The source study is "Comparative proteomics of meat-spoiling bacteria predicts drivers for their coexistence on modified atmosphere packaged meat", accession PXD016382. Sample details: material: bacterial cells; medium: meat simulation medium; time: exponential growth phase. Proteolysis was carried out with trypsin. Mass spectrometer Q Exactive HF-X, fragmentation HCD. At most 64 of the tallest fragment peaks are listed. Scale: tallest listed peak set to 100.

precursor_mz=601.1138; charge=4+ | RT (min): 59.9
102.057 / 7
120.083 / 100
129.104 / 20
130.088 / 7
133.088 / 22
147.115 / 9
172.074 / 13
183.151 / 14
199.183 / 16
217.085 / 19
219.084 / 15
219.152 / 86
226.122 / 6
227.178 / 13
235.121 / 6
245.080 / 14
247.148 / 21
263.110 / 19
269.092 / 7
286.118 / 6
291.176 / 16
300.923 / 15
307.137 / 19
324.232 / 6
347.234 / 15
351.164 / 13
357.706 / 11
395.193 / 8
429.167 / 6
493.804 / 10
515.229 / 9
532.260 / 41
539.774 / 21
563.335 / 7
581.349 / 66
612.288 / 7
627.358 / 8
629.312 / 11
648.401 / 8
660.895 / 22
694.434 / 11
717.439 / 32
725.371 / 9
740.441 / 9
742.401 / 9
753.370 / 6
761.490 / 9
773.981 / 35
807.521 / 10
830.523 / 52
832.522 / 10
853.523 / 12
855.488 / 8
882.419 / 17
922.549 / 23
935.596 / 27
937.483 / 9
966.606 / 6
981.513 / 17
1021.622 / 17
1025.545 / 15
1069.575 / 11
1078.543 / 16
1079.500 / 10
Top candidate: FVGNNPILLLGNKVDLLPHSLK - 99%
Modifications: none; Chemical formula: C112H185N29O29; Intensity explained: 66%; Bond coverage: 14 of 21; Source protein: Potassium-dependent GTPase involved in ribosome 30S assembly (yqeH, A0A1D2KYZ3); Protein positions: 94-115; Species: Brochothrix thermosphacta; Order not fixed by the main ion series: F1-V2, G3-N5, G11-K13, P18-H19, S20-L21
Fragment matches:
- immonium F, 120.08
- y1-H2O, 129.10
- y1-NH3, 130.09
- y1, 147.12
- internal GN, 172.07
- internal IL-CO, 199.18
- a2, 219.15
- internal IL, 227.18
- internal PH, 235.12
- b2, 247.15
- internal GNN, 286.12
- y5²⁺, 291.18
- internal PIL, 324.23
- y3, 347.23
- b5-NH3, 515.23
- b5, 532.26
- y5-H2O, 563.34
- y5, 581.35
- b6-NH3, 612.29
- b6, 629.31
- y12²⁺, 660.90
- y6, 694.43
- y13²⁺, 717.44
- b7-NH3, 725.37
- b14²⁺, 740.44
- b7, 742.40
- y14²⁺, 773.98
- y7, 807.52
- y15²⁺, 830.52
- b8, 855.49
- y8, 922.55
- y17²⁺, 935.60
- y9, 1021.62